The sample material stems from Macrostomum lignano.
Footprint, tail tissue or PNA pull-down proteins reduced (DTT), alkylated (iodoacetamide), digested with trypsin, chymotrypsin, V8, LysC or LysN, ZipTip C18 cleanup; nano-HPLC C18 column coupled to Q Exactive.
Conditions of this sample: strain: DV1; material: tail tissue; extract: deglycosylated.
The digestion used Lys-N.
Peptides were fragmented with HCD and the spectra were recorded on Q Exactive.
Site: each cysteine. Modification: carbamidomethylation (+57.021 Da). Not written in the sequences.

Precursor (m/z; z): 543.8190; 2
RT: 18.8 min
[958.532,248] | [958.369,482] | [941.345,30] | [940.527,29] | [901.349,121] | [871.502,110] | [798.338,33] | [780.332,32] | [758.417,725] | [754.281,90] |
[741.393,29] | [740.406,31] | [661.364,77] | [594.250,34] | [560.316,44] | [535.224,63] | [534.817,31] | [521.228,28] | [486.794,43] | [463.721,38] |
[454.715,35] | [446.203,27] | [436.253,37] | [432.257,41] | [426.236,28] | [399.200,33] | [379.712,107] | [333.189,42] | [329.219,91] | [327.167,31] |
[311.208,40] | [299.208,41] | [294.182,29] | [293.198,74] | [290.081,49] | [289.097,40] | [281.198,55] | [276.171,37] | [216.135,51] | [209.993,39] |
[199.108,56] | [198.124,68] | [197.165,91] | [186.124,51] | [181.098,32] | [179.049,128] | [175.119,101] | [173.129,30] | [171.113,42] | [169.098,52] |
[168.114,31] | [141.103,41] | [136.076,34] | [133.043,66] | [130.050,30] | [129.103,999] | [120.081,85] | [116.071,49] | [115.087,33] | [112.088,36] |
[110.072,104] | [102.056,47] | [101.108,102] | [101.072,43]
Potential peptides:
1. KSLPTQVASR, probability 99%
PTMs: none
Calculated monoisotopic mass: 1085.6193 Da
Bonds covered: 8 of 9
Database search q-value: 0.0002
Measured neutral mass: 1085.623 Da
Residues whose order the peaks leave open: A8-S9
Peaks accounted for:
[958.532,248] = y9 | [958.369,482] = none | [941.345,30] = none | [940.527,29] = y9-H2O | [901.349,121] = none | [871.502,110] = y8 | [798.338,33] = none | [780.332,32] = none | [758.417,725] = y7 | [754.281,90] = none |
[741.393,29] = y7-NH3 | [740.406,31] = y7-H2O | [661.364,77] = y6 | [594.250,34] = none | [560.316,44] = y5 | [535.224,63] = none | [534.817,31] = prec-H2O++ | [521.228,28] = none | [486.794,43] = none | [463.721,38] = none |
[454.715,35] = none | [446.203,27] = none | [436.253,37] = y8++ | [432.257,41] = y4 | [426.236,28] = internal PTQV | [399.200,33] = none | [379.712,107] = y7++ | [333.189,42] = y3 | [329.219,91] = b3 | [327.167,31] = internal PTQ |
[311.208,40] = b3-H2O | [299.208,41] = none | [294.182,29] = none | [293.198,74] = none | [290.081,49] = none | [289.097,40] = none | [281.198,55] = none | [276.171,37] = none | [216.135,51] = b2 | [209.993,39] = none |
[199.108,56] = b2-NH3 | [198.124,68] = b2-H2O | [197.165,91] = none | [186.124,51] = none | [181.098,32] = none | [179.049,128] = none | [175.119,101] = y1 | [173.129,30] = none | [171.113,42] = none | [169.098,52] = none |
[168.114,31] = none | [141.103,41] = none | [136.076,34] = none | [133.043,66] = none | [130.050,30] = none | [129.103,999] = none | [120.081,85] = none | [116.071,49] = none | [115.087,33] = none | [112.088,36] = Imm-R-NH3 |
[110.072,104] = none | [102.056,47] = none | [101.108,102] = a1 | [101.072,43] = Imm-Q